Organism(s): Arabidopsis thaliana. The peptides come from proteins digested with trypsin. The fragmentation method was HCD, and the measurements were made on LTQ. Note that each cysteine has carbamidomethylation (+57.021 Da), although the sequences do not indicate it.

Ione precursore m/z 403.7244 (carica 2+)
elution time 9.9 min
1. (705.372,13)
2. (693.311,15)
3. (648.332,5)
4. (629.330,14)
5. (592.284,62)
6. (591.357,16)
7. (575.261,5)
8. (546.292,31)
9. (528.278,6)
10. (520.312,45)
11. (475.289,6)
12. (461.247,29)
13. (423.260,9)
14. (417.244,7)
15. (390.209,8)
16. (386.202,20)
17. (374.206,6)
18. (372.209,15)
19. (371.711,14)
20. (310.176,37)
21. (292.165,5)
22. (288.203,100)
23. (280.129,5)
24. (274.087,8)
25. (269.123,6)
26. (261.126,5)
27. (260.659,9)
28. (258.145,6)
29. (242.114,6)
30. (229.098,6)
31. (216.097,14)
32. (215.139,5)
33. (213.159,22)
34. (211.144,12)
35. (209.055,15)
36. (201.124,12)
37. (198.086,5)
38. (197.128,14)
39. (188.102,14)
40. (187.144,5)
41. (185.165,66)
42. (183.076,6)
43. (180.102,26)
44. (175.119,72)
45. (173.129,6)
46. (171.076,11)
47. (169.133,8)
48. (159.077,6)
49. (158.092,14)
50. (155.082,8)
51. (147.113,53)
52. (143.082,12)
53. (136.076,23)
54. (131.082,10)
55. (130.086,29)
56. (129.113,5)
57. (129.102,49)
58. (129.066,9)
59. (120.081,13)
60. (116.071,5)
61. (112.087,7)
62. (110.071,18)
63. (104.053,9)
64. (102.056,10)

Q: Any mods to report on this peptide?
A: No, there is none to report.

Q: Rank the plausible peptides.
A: NTAPLYK, 98%

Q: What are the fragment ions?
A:
- y1-H2O, 129.10
- y1-NH3, 130.09
- Y immonium, 136.08
- y1, 147.11
- a2, 188.10
- b2-H2O, 198.09
- b2, 216.10
- y4++, 260.66
- b3-H2O, 269.12
- y2-H2O, 292.17
- y2, 310.18
- PLY internal, 374.21
- y3, 423.26
- y4, 520.31